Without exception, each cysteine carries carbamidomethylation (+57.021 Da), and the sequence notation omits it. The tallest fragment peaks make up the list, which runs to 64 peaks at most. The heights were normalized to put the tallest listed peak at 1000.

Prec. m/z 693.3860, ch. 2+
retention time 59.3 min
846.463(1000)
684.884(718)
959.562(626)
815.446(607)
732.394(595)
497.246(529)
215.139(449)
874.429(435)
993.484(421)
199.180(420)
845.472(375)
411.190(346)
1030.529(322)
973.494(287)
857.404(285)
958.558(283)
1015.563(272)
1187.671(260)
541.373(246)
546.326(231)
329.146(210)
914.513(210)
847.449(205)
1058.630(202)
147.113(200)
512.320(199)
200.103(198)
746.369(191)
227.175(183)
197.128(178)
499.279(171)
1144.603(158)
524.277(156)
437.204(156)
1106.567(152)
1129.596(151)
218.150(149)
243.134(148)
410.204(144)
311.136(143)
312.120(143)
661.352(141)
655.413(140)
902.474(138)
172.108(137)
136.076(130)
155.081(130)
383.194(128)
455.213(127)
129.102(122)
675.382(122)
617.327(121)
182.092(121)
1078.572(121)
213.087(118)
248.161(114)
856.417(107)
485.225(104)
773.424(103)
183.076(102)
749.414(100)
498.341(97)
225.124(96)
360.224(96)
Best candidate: QAEVLLADGQLTK [70%]; else QAEVILADGQLTK [30%]
The I/L forms fit the peaks equally well.
Observed mass: 1384.757 Da
Peak identities (first sequence): 129.102 is y1-H2O, 147.113 is y1, 172.108 is a2, 182.092 is b2-H2O, 183.076 is b2-NH3, 200.103 is b2, 248.161 is y2, 311.136 is b3-H2O, 312.120 is b3-NH3, 329.146 is b3, 410.204 is b4-H2O, 411.190 is b4-NH3, 524.277 is b5-NH3, 546.326 is y5, 661.352 is y6, 732.394 is y7, 845.472 is y8, 958.558 is y9
Probable second peptide in the scan: LLEYGNM[Oxidation]LVQEQENVKR (3+), giving 227.175 is b2, 773.424 is y6, 902.474 is y7, 1030.529 is y8, 1129.596 is y9

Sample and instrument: The biological source of the sample is Lathyrus oleraceus. Experimental condition: material: chloroplast membrane fraction; extract: sucrose gradient membrane fraction, in-gel tryptic digest. The peptides result from digestion with trypsin. MS used: Orbitrap Eclipse.